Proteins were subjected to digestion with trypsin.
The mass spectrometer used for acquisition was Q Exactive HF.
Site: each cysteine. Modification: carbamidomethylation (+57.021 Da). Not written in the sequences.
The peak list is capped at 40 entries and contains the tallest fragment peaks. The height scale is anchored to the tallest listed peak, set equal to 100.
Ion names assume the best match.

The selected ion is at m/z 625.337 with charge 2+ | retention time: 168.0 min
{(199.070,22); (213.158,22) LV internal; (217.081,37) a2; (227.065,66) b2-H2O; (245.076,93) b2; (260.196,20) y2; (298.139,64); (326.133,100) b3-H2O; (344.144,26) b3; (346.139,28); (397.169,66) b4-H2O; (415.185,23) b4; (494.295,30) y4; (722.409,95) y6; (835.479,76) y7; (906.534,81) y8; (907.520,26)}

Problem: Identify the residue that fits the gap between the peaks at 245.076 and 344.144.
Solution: A difference of 99.068 is observed; it matches valine (V), residue mass 99.068.

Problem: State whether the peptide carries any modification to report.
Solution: No, none to report.

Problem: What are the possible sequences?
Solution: EDVALVESFIK
How sure: high, 99%

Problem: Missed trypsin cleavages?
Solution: No, none.

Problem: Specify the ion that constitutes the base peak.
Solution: m/z 326.133, ion b3-H2O, the first 3 residues (EDV), charge 1+ after loss of water.